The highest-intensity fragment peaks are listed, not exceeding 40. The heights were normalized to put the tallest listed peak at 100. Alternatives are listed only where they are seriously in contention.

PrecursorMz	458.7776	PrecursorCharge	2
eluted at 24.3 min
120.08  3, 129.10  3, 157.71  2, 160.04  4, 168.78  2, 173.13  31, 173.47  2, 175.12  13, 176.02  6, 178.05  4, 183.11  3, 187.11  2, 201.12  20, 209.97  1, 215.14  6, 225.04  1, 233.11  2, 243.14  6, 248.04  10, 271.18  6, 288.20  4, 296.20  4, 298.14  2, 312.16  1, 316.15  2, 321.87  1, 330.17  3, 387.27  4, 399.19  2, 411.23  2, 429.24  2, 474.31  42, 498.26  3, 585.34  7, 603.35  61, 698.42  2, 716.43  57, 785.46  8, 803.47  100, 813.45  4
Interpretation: ISIESVIR
Est. probability: 99%
Lower-ranked matches: nothing close
PTMs: none
Chemical formula: C40H73N11O13
Monoisotopic mass: 915.5389 Da
Source protein: Transcription elongation factor GreA (greA, Q1PYP5)
Location: 560-567
Organism: Kuenenia stuttgartiensis
Order taken from the database: none
Ion assignments:
173.13 a2
175.12 y1
183.11 b2-H2O
187.11 internal-SV
201.12 b2
215.14 internal-IE-CO
243.14 internal-IE
271.18 y2-NH3
288.20 y2
296.20 b3-H2O
298.14 internal-ESV-H2O
312.16 internal-SIE-H2O
316.15 internal-ESV
330.17 internal-SIE
387.27 y3
429.24 internal-IESV
474.31 y4
585.34 y5-H2O
603.35 y5
698.42 y6-H2O
716.43 y6
785.46 y7-H2O
803.47 y7

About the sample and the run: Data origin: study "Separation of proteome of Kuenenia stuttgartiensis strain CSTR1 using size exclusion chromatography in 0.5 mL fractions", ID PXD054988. The sample material stems from Candidatus Kuenenia stuttgartensis. Experimental condition: run type: fraction series; strain: CSTR1; material: cell extract; extract: size exclusion fraction F4 (0.5 mL); fraction: F4. The protein sample was treated with trypsin for digestion. Instrument and fragmentation method: Orbitrap Fusion, HCD.